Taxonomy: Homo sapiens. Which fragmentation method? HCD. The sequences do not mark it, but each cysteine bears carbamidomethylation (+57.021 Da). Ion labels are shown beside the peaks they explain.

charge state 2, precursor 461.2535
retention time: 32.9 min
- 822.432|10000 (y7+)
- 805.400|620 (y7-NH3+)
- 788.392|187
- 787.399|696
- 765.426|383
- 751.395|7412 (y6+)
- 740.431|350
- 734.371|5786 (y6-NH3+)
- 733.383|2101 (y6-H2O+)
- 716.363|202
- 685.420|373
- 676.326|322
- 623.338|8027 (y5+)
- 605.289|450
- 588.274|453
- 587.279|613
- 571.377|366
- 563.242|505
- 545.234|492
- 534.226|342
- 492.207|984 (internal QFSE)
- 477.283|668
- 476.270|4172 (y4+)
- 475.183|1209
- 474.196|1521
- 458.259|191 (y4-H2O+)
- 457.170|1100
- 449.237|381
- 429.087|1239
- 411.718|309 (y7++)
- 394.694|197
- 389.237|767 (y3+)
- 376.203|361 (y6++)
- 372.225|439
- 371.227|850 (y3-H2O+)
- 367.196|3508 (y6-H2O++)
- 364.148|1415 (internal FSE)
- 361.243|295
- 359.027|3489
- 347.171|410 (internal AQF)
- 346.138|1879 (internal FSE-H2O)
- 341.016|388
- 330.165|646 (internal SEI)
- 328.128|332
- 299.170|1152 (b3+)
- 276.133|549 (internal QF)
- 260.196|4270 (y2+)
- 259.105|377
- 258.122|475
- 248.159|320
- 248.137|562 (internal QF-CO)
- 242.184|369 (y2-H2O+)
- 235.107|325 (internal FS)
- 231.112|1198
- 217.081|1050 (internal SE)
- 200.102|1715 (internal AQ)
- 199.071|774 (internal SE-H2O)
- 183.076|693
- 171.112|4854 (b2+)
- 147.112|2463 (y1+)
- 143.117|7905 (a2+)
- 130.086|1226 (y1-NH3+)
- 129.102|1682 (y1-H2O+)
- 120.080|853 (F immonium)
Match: VAQFSEIK
ID confidence: 99%
Error: -4.6 ppm; Intensity explained: 80%; Bond coverage: 7 of 7; Measured neutral mass: 920.492 Da; Order taken from the database: none